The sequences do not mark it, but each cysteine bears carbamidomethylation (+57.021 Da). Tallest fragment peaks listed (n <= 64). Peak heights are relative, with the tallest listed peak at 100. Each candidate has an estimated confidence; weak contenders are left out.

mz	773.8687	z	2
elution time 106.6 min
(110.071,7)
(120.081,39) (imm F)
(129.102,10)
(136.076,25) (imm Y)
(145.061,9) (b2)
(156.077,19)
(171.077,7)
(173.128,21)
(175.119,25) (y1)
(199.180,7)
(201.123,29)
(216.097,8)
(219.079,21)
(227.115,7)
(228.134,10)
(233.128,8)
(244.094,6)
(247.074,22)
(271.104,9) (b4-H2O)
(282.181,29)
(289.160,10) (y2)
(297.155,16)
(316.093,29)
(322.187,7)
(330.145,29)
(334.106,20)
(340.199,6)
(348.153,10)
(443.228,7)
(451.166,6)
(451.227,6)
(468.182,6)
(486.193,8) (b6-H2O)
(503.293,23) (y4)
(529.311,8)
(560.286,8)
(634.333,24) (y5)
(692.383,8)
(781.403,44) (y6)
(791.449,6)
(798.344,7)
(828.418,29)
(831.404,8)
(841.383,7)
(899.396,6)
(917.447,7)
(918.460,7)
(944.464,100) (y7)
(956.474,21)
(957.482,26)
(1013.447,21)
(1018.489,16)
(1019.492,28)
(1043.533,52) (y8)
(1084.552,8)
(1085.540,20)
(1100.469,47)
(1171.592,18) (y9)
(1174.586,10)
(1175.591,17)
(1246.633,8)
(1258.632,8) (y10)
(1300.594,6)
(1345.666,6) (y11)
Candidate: SGGSSQVYFMTLNR - confident
Theoretical neutral mass: 1545.7246 Da | Precursor error: -1.1 ppm | Explained intensity: 37% | Bonds covered: 11 of 13 | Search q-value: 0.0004 | Protein's organism: Mus musculus | Observed mass: 1545.723 Da

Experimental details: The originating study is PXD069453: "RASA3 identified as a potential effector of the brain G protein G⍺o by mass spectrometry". Source organism: Mus musculus. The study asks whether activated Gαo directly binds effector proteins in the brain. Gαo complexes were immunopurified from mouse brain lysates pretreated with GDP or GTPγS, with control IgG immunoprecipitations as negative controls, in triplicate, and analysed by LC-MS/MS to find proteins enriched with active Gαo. Sample details: material: whole brain lysate immunoprecipitate; treatment: control IgG IP; extract: gel plug in-gel tryptic digest. Proteins were cut into peptides with trypsin. Measured on Q Exactive Plus (HCD).